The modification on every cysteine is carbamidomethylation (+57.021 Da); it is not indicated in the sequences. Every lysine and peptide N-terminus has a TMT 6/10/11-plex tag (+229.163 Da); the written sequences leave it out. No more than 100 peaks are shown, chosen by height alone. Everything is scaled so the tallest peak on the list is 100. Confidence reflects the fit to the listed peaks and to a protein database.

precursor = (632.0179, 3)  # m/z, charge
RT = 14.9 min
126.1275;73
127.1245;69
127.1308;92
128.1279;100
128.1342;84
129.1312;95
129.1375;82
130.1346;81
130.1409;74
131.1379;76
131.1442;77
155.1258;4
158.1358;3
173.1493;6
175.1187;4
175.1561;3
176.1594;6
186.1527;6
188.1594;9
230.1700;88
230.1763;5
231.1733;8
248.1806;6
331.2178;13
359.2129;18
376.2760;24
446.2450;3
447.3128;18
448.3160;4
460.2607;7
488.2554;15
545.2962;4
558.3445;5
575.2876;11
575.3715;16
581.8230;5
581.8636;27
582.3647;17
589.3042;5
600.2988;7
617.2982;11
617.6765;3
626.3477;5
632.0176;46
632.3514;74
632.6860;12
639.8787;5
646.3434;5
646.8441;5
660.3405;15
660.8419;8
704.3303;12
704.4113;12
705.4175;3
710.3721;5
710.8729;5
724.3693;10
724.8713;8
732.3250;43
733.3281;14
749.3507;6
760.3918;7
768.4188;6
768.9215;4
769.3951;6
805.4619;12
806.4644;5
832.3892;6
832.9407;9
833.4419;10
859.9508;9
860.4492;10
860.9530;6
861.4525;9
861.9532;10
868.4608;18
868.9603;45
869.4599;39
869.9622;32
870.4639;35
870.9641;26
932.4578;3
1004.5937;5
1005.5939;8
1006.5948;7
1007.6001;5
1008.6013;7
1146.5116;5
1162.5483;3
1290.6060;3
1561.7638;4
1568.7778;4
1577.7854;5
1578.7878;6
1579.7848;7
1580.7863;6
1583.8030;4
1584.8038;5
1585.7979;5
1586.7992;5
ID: EEEDKTEQAK
Match confidence: 0.99
Mods: only the fixed ones; Theoretical neutral mass: 1893.0300 Da; Protein's organism: Rattus norvegicus; Measured neutral mass: 1893.032 Da; Stretches of unproven order: none
Fragment ions: 128.1279 (reporter ion) | 129.1312 (reporter ion) | 127.1308 (reporter ion) | 230.1700 (cleaved tag) | 128.1342 (reporter ion) | 129.1375 (reporter ion) | 130.1346 (reporter ion) | 131.1442 (reporter ion) | 131.1379 (reporter ion) | 130.1409 (reporter ion) | 632.3514 (parent+++ isotope) | 126.1275 (reporter ion) | 127.1245 (reporter ion) | 632.0176 (parent+++) | 732.3250 (b4) | 581.8636 (y6++) | 376.2760 (y1) | 447.3128 (y2) | 359.2129 (b1) | 582.3647 (y6++ isotope) | 575.3715 (y3) | 488.2554 (b2) | 660.3405 (b7++) | 733.3281 (b4 isotope) | 331.2178 (a1) | 632.6860 (parent+++ 2nd isotope) | 704.4113 (y4) | 805.4619 (y5) | 704.3303 (a4) | 617.2982 (b3) | 724.3693 (b8++) | 724.8713 (b8++ isotope) | 231.1733 (cleaved tag isotope) | 660.8419 (b7++ isotope) | 460.2607 (a2) | 768.4188 (y9++) | 589.3042 (a3) | 626.3477 (parent-NH3+++) | 806.4644 (y5 isotope) | 558.3445 (y3-NH3) | 545.2962 (b5++) | 768.9215 (y9++ isotope) | 448.3160 (y2 isotope) | 705.4175 (y4 isotope)

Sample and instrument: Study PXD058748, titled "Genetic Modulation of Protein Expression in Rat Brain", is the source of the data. Derived from Rattus norvegicus. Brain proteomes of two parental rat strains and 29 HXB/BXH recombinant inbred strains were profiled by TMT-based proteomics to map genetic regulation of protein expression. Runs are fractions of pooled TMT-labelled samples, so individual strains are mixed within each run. The digestion used trypsin. Spectra were recorded on Orbitrap Fusion using HCD fragmentation.